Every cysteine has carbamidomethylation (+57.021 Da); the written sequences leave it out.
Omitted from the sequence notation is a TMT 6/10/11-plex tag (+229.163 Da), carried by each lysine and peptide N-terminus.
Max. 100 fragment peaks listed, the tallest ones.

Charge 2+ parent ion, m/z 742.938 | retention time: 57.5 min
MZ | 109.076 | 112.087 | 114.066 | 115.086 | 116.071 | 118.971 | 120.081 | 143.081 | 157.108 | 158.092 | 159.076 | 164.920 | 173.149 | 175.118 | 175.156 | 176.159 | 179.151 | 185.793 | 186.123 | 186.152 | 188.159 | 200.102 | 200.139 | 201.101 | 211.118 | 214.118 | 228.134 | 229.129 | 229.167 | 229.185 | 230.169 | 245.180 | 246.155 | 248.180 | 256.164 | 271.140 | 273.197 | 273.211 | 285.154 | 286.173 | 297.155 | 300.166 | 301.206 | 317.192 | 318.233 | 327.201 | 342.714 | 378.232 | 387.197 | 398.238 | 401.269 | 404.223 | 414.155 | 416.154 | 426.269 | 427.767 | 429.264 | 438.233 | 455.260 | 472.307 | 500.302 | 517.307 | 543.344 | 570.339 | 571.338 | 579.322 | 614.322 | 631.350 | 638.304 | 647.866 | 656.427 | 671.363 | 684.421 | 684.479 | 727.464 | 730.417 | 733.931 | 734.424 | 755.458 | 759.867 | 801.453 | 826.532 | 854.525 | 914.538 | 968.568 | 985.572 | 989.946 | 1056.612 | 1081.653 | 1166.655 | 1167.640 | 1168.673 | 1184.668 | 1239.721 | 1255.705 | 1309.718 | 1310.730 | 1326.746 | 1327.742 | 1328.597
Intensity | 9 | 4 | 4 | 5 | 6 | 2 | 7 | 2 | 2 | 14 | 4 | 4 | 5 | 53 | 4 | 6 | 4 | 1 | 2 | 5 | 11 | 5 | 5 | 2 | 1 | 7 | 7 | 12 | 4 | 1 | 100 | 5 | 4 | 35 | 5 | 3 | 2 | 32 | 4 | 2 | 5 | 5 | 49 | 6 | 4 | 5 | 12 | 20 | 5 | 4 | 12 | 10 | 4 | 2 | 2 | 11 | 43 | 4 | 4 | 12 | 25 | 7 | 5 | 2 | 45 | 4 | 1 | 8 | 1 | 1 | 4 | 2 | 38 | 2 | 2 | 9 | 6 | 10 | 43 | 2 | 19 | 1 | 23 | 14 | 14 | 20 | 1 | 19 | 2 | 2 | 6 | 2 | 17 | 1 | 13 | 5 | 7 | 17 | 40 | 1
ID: AQAALAVNISAAR
Est. probability: 99%
Modifications: only the fixed ones
Elemental formula: C61[13C]4H114N19[15N]O19
Monoisotopic mass: 1483.8674 Da
Bonds covered: 12 of 12
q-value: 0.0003
Protein's organism: Mus musculus
Measured neutral mass: 1483.861 Da
Matched peaks: immonium R-NH3 112.087 | int(AA-CO) 115.086 | int(AA) 143.081 | y1-H2O 157.108 | y1-NH3 158.092 | int(SA) 159.076 | y1 175.118 | int(VN-CO) 186.123 | int(QA) 200.102 | int(NI-CO) 200.139 | int(VN) 214.118 | int(NI) 228.134 | y2-NH3 229.129 | cleaved tag 230.169 | y2 246.155 | int(AAL) 256.164 | int(QAA) 271.140 | a1 273.211 | int(AVN) 285.154 | y3-NH3 300.166 | b1 301.206 | y3 317.192 | int(VNI) 327.201 | y4-NH3 387.197 | int(LAVN) 398.238 | a2 401.269 | y4 404.223 | b2 429.264 | a3 472.307 | b3 500.302 | y5 517.307 | a4 543.344 | b4 571.338 | y6-NH3 614.322 | y6 631.350 | a5 656.427 | b5 684.421 | a6 727.464 | y7 730.417 | p-H2O^2 733.931 | p-NH3^2 734.424 | b6 755.458 | y8 801.453 | a7 826.532 | b7 854.525 | y9 914.538 | b8 968.568 | y10 985.572 | y11 1056.612 | b9 1081.653 | y12-H2O 1166.655 | y12-NH3 1167.640 | b10 1168.673 | y12 1184.668 | b11 1239.721

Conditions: The sample under study is from Mus musculus. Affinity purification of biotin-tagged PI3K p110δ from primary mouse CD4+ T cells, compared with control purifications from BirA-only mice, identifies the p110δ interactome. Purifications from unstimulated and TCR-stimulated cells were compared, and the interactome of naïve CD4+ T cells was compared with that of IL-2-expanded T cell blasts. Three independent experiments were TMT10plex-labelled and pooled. Sample conditions: material: CD4+ T cell blasts; extract: streptavidin affinity purification; mixed: p110δ-AviTag vs control pull-down, unstimulated vs TCR-stimulated. The digestion used trypsin. Measured on Q Exactive Plus (HCD).